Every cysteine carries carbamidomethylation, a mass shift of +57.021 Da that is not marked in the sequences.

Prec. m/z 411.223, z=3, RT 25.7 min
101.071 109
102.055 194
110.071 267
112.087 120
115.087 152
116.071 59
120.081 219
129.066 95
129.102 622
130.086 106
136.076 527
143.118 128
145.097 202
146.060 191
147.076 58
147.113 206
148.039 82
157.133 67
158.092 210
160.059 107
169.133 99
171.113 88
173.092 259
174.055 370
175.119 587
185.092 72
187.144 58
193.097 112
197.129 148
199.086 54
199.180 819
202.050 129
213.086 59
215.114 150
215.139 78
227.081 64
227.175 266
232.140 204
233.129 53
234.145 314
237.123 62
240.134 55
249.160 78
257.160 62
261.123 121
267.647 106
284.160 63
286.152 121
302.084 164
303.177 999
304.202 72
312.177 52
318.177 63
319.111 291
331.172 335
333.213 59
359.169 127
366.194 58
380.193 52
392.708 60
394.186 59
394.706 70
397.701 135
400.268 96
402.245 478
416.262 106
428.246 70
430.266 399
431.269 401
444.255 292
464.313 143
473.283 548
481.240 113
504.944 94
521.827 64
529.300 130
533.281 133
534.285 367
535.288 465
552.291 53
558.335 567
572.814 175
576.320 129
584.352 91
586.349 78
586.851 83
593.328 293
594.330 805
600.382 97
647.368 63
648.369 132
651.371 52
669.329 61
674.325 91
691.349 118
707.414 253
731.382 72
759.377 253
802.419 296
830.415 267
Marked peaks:
175.119,y1 +R
232.140,y2 +G
303.177,y3 +A
402.245,y4 +V
473.283,y5 +A
691.349,y6 +W[Dioxidation]
394.706,y7++ +P
529.300,y9++ +RL
572.814,y10++ +S
331.172,b3 +SSR
444.255,b4 +L
759.377,b6 +PW[Dioxidation]
380.193,b6++
830.415,b7 +A
158.092,y1-NH3
215.114,y2-NH3
286.152,y3-NH3
674.325,y6-NH3
147.076,a2
416.262,a4
731.382,a6
802.419,a7
112.087,immonium R-NH3
Possible identities: {"SSRLPW[Dioxidation]AVAGR": "90%"}
Modified residues: dioxidation on W6; Intensity explained: 30%; Bond coverage: 10 of 10; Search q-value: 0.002; Protein's organism: Homo sapiens; Neutral mass: 1230.647 Da; Order not fixed by the main ion series: none

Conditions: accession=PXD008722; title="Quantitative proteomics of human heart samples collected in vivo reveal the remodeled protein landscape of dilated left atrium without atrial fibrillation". The biological material was derived from Homo sapiens. Cleaved with trypsin. Mass spectrometer: Q Exactive. Fragmentation method: HCD.